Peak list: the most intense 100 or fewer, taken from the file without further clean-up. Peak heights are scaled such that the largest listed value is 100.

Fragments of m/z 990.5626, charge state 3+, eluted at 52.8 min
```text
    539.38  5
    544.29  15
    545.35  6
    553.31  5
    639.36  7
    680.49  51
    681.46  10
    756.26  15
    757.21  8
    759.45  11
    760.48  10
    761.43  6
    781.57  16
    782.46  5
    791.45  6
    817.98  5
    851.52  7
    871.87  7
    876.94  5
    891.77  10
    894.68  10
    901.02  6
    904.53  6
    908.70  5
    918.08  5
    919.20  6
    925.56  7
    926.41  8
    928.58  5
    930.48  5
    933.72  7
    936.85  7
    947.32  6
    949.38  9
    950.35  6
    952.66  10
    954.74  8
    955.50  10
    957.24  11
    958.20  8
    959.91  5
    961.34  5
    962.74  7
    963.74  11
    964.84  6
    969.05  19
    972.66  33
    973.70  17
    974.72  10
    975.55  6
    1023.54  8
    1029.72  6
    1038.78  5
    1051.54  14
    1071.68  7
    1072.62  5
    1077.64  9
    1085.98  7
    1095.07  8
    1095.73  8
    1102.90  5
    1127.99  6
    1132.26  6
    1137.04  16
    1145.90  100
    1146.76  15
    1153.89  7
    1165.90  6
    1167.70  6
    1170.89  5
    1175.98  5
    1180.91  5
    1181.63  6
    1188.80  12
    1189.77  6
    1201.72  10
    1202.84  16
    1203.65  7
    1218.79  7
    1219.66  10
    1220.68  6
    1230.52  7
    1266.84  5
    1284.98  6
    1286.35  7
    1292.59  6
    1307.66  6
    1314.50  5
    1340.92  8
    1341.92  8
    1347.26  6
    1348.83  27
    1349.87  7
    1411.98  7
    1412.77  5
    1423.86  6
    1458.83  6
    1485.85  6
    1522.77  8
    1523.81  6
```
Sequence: VTLATLKM(ox)SVQPTVSLGGFEITPPVVLR (90%)
PTMs: oxidation on M8 | Molecular formula: C135H229N33O39S | Explained intensity: 25% | Bond coverage: 7 of 27 | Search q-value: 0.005 | Stretches of unproven order: V1-V10, P12-V14, S15-F19, P23-R28
Fragment assignments: 680.49 is y6, 681.46 is y6 M+1, 781.57 is y7, 782.46 is y7 M+1, 891.77 is y17^2+ or b18-18^2+, 894.68 is y8, 955.50 is y18^2+, 1023.54 is y9, 1145.90 is b22^2+, 1188.80 is b11, 1189.77 is b11 M+1, 1485.85 is b14

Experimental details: Sample organism: Homo sapiens. Sample details: strain: HEK293T; material: cells; treatment: bait: MALAT1-targeting guide RNA; method: CARPID proximity labelling, LC-MS/MS. Digestion: trypsin. The fragment scans are low resolution (about ±0.5 m/z).